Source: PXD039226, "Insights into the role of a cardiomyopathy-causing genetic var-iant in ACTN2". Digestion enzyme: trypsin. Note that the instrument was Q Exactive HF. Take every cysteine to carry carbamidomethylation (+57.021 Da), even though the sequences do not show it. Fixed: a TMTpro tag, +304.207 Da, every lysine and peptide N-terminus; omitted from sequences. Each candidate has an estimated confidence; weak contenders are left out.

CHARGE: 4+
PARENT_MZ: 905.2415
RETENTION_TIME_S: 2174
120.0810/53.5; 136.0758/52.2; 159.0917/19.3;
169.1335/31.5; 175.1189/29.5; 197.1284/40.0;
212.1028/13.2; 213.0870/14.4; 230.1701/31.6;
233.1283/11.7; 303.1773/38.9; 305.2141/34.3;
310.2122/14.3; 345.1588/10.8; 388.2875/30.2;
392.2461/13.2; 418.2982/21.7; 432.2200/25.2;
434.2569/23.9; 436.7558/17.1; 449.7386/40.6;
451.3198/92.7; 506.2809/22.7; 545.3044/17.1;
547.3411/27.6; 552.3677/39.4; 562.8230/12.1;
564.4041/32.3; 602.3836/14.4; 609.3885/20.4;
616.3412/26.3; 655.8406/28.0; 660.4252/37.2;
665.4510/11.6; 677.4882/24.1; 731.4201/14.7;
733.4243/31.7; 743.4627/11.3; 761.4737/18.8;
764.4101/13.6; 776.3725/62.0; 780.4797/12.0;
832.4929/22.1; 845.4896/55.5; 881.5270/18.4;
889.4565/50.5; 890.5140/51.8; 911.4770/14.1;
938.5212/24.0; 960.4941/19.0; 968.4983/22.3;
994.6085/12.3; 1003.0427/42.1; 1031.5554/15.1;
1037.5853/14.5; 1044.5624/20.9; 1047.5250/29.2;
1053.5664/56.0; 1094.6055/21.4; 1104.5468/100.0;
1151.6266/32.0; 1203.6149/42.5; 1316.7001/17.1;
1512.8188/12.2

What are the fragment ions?
175.1189  y1 +R
303.1773  y2 +Q
432.2200  y3 +E
545.3044  y4 +L
616.3412  y5 +A
776.3725  y6 +C
889.4565  y7 +L
960.4941  y8 +A
1047.5250  y9 +S
1104.5468  y10 +G
1203.6149  y11 +V
1316.7001  y12 +I
1512.8188  y14 +PV
434.2569  b1 +E
547.3411  b2 +L
660.4252  b3 +L
761.4737  b4 +T
890.5140  b5 +E
1037.5853  b6 +F
1094.6055  b7 +G
845.4896  b9++ +YK
938.5212  b11++ +GE
1003.0427  b12++ +E
1053.5664  b13++ +T
1151.6266  b15++ +PV
743.4627  b4-H2O
1044.5624  b13-H2O++
169.1335  int. PV-CO
197.1284  int. PV
310.2122  int. PVI
345.1588  int. ALC
120.0810  immonium F
136.0758  immonium Y
305.2141  intact tag

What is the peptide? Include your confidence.
ELLTEFGYKGEETPVIVGSALCALEQR, probability 99%

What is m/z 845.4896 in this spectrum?
m/z 845.4896 is labelled b9++, which refers to the first 9 residues (ELLTEFGYK), charge 2+.